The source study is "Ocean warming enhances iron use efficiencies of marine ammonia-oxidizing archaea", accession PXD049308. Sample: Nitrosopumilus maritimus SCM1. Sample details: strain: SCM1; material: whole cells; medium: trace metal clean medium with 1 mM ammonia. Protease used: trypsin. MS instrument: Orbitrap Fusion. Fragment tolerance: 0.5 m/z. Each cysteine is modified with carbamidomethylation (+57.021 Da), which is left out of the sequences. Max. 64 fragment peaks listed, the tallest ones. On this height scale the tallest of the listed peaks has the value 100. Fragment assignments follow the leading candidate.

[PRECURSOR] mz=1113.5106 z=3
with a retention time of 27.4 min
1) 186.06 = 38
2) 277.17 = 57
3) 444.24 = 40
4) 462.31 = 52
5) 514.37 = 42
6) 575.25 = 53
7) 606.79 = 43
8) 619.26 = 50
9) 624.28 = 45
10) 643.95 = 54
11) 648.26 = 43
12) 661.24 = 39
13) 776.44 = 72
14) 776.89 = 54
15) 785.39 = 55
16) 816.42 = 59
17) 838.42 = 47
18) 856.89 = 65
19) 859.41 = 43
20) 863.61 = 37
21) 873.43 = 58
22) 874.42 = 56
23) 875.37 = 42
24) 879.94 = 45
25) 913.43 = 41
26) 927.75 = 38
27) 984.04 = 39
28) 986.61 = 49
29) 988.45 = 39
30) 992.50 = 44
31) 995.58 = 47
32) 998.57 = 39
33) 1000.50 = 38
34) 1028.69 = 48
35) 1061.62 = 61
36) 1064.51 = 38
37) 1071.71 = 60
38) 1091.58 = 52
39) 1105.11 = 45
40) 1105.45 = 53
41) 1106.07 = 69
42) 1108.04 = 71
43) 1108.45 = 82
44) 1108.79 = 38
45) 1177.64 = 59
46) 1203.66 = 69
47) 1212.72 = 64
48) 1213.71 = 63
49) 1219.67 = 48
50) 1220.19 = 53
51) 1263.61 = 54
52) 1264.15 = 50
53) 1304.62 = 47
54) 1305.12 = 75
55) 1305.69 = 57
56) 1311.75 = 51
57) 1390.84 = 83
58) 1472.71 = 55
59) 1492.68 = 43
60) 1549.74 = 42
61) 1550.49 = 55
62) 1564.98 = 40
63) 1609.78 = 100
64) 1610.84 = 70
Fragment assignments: 444.24 b5, 873.43 y7, 927.75 y24^3+, 986.61 y8, 1105.45 y18^2+, 1212.72 y10, 1219.67 y20^2+, 1305.12 y22^2+, 1390.84 y24^2+
Match: GAIDSDGDGIIDNRDLCPNQPEIHNGFQDR
Estimated probability: 90%
Formula: C137H212N44O52S | Monoisotopic mass: 3337.5018 Da | Precursor error: +2.4 ppm | Intensity explained: 15% | Bond coverage: 8 of 29 | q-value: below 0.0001 | From protein: AAA ATPase containing von Willebrand factor type A (VWA) domain (Nmar_1528, A9A4X0) | Measured neutral mass: 3337.510 Da